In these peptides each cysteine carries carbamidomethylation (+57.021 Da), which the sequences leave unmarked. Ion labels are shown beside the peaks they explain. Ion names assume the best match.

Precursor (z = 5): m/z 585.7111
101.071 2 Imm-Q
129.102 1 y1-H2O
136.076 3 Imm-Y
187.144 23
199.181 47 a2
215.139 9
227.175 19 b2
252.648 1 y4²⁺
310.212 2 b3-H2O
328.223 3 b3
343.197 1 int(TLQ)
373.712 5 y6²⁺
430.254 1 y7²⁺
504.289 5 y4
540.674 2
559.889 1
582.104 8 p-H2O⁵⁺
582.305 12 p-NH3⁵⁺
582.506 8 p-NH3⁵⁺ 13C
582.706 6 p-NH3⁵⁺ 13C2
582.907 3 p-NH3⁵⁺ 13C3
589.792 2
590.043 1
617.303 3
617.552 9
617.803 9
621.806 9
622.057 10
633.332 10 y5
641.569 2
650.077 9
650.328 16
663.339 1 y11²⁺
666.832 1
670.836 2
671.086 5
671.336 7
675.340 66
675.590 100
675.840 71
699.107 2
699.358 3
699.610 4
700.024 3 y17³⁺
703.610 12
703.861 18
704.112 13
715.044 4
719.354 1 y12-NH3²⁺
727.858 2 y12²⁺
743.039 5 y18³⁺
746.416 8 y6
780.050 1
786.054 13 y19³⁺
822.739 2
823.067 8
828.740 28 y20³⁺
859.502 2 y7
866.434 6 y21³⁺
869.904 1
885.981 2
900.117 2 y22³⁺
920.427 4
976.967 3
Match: IITLQEEMERVKEESSYILESNRK (99%)
PTMs: none
Precursor mass error: +7.9 ppm
Explained intensity: 32%
Backbone bonds with an ion: 12 of 23
Species: Homo sapiens
Observed mass: 2923.519 Da

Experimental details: Taxon: Homo sapiens. Sample conditions: clinical group: histologically normal; time: fetal; material: ovary; extract: basic reversed-phase peptide fractionation; method: basic reversed-phase fractionation, LTQ Orbitrap Velos; fraction: 16. Enzymatic digestion was performed using trypsin. Fragmentation: HCD.